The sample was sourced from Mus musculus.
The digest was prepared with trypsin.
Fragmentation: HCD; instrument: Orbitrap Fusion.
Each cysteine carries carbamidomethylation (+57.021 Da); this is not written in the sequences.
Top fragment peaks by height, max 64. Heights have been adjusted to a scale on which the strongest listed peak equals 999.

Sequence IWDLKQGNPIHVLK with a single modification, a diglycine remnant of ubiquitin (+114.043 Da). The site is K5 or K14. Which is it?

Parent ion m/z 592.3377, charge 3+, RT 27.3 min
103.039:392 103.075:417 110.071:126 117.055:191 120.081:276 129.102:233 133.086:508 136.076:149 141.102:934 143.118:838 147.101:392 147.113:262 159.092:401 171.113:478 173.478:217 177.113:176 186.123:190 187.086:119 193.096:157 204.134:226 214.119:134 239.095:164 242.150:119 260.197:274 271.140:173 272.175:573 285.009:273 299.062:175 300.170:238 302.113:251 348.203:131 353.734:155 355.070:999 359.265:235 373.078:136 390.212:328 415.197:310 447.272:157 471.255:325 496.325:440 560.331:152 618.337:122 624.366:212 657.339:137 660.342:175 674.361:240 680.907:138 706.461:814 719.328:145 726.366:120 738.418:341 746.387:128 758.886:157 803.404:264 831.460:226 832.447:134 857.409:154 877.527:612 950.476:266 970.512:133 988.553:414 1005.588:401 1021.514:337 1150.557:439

The modification is assigned to K5: IWDLK(+114.04)QGNPIHVLK. ion(s): y4 at 496.325, y6 at 706.461 and y8 at 877.527 | fits: K5 | does not fit: K14.

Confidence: very strong
Assignments:
m/z 147.113: y1 +K
m/z 260.197: y2 +L
m/z 359.265: y3 +V
m/z 496.325: y4 +H
m/z 706.461: y6 +PI
m/z 353.734: y6++
m/z 877.527: y8 +GN
m/z 1005.588: y9 +Q
m/z 624.366: y10++ +K(+114.04)
m/z 680.907: y11++ +L
m/z 738.418: y12++ +D
m/z 831.460: y13++ +W
m/z 300.170: b2 +IW
m/z 415.197: b3 +D
m/z 129.102: y1-H2O
m/z 988.553: y9-NH3
m/z 272.175: a2
m/z 348.203: internal-PIH
m/z 447.272: internal-PIHV
m/z 471.255: internal-DLK(+114.04)
m/z 657.339: internal-WDLK(+114.04)
m/z 110.071: H immonium
m/z 159.092: W immonium